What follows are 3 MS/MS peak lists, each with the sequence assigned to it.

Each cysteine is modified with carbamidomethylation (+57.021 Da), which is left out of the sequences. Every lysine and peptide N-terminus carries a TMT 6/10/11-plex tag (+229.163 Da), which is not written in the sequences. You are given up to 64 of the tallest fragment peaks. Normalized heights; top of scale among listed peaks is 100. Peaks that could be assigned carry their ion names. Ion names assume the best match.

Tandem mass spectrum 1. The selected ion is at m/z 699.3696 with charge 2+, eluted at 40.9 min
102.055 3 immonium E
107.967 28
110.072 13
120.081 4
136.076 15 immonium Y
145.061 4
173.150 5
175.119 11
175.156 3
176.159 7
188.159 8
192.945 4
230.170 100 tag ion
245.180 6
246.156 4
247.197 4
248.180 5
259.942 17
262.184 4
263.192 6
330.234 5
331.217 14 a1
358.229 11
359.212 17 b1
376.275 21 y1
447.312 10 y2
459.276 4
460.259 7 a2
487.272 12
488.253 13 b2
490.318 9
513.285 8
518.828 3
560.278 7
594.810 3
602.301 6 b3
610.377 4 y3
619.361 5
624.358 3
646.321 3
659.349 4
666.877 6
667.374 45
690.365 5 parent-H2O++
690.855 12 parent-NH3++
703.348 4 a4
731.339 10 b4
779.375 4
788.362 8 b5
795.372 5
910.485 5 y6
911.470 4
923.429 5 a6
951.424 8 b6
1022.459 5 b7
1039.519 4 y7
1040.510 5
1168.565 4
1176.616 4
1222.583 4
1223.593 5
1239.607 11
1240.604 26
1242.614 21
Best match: EENEGYAK 90%
Intensity explained: 44%
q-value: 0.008

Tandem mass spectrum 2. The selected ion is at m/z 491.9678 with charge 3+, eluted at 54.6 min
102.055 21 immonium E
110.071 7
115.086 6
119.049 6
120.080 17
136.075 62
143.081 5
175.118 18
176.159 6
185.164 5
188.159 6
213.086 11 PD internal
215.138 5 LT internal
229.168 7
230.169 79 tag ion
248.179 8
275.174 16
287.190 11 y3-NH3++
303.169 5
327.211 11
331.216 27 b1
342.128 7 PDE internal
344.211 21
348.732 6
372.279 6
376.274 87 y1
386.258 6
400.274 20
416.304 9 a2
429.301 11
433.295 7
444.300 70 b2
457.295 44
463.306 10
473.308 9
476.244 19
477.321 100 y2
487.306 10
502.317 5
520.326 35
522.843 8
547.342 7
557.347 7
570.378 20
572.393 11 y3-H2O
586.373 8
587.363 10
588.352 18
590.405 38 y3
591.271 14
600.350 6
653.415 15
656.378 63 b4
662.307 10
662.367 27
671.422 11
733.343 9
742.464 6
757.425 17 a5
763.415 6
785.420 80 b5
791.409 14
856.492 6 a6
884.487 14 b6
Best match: TLPDEVLTK 95%
Intensity explained: 53%
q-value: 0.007
Protein: Apoptosis inhibitor 5 (Api5, O35841)

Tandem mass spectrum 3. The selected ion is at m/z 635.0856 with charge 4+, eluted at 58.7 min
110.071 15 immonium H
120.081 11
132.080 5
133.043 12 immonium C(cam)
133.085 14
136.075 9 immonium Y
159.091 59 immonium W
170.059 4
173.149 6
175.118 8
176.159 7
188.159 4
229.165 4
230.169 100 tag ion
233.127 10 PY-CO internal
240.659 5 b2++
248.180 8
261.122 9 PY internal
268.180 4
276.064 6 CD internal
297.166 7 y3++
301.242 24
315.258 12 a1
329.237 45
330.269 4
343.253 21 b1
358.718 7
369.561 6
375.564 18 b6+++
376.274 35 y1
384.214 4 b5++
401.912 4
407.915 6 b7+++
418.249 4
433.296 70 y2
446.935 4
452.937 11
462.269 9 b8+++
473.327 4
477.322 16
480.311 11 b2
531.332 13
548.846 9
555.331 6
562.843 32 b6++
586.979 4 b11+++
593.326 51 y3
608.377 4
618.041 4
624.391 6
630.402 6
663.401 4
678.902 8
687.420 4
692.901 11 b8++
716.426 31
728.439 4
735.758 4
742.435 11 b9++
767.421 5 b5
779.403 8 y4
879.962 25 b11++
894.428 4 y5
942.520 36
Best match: IHTGEKPYVCDWCGK 99%
Intensity explained: 62%
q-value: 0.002
Protein: Zinc finger protein 62 (Zfp62, Q8C827)

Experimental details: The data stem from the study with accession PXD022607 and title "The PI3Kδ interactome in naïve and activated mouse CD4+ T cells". Sample: Mus musculus. Sample details: material: CD4+ T cell blasts; extract: streptavidin affinity purification; mixed: p110δ-AviTag vs control pull-down, unstimulated vs TCR-stimulated. The protein sample was treated with trypsin for digestion. Fragmentation by HCD; spectra measured on Q Exactive Plus.